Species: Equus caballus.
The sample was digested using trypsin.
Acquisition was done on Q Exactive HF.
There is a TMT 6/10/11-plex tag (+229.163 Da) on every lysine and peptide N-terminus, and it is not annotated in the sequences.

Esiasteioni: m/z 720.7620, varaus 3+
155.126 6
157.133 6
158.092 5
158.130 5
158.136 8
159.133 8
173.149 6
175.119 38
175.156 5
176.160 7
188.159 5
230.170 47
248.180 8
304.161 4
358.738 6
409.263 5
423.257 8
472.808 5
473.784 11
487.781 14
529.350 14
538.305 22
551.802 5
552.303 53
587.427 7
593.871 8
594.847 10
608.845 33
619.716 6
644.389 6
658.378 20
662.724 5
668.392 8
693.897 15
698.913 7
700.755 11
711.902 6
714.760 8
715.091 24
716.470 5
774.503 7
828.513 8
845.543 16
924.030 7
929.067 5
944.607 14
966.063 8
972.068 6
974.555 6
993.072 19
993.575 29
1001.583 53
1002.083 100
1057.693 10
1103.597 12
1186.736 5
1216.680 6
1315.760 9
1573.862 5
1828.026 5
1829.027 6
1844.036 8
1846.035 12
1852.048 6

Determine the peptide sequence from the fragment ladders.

The uncharged mass of the precursor at m/z 720.7620 (3+) is 2159.264 Da.

y series, reading in from the C-terminus, initial value water plus a proton (19.018):
y1 175.119: +156.101 = R
y2 304.161: +129.042 = E
y4 774.503: +470.342 = tentatively K(+229.16) + L/I, order unknown
y5 845.543: +71.040 = A
y6 944.607: +99.064 = V
y7 1057.693: +113.086 = L/I
y8 1186.736: +129.043 = E
y(n) 1573.862: +387.126 = an unread stretch
Final y -> MH+: 586.41 = K(+229.16) with the terminal +229.16

b series, reading in from the N-terminus, initial value a proton (1.007):
b1 587.427: +586.420 = K(+229.16) with the terminal +229.16
b2 716.470: +129.043 = E
b4 974.555: +258.085 = a mass that would fit E + E
b5 1103.597: +129.042 = E
b6 1216.680: +113.083 = L/I
b7 1315.760: +99.080 = V

Combined: KE<gap 258.085>ELVA<gap 470.342>ER. These steps give only the mass of each gap. Each L may be isoleucine.

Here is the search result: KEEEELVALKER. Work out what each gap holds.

- EE: calculated 258.085, observed 258.085
- LK(tmt): calculated 470.342, observed 470.342
Calculated mass 2159.277 Da; observed 2159.264 Da.

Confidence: 99%
Ions assigned: 158.092 y1-NH3 | 175.119 y1 | 230.170 intact tag | 304.161 y2 | 358.738 b2++ | 423.257 b3++ | 472.808 y6++ | 487.781 b4++ | 529.350 y7++ | 552.303 b5++ | 587.427 b1 | 593.871 y8++ | 608.845 b6++ | 644.389 y3-NH3 | 658.378 b7++ | 693.897 b8++ | 714.760 precursor-H2O+++ | 715.091 precursor-NH3+++ | 716.470 b2 | 774.503 y4 | 828.513 y5-NH3 | 845.543 y5 | 929.067 b10++ | 944.607 y6 | 974.555 b4 | 1057.693 y7 | 1103.597 b5 | 1186.736 y8 | 1216.680 b6 | 1315.760 b7 | 1573.862 y11